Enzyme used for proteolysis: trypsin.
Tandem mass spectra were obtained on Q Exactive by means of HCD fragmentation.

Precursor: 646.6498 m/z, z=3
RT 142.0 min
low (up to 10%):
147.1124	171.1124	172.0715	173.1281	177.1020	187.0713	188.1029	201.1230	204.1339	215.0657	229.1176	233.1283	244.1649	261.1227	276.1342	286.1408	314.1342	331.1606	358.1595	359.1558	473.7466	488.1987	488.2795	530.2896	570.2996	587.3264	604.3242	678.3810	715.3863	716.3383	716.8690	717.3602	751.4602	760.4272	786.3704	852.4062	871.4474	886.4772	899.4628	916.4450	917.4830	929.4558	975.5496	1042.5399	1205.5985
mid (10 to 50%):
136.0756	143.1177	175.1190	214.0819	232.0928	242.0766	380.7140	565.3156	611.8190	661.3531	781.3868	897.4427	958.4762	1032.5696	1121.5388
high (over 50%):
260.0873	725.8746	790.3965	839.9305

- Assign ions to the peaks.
  175.1190 -> y1; 604.3242 -> y5; 760.4272 -> y6; 380.7140 -> y6(2+); 473.7466 -> y8(2+); 530.2896 -> y9(2+); 611.8190 -> y10(2+); 661.3531 -> y11(2+); 725.8746 -> y12(2+); 790.3965 -> y13(2+); 839.9305 -> y14(2+); 897.4427 -> y15(2+); 260.0873 -> b2; 359.1558 -> b3; 488.1987 -> b4; 716.3383 -> b12(2+); 929.4558 -> y8-NH3; 1042.5399 -> y9-NH3; 1205.5985 -> y10-NH3; 716.8690 -> y12-H2O(2+); 717.3602 -> y12-NH3(2+); 781.3868 -> y13-H2O(2+); 242.0766 -> b2-H2O; 232.0928 -> a2; 331.1606 -> a3; 187.0713 -> internal AD; 201.1230 -> internal VE-CO; 229.1176 -> internal VE; 358.1595 -> internal VEE; 136.0756 -> immonium Y

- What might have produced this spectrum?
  {"[+57.0215]-SDVEEVYLADRPANFR": "85%"}

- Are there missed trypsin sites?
  No missed cleavages.

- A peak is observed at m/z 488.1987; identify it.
  That's b4 at m/z 488.1987, in other words the first 4 residues (SDVE), charge 1+.

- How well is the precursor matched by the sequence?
  The expected m/z is 646.6499, making the error -0.2 ppm.

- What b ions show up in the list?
  b2, b3, b4 and b12.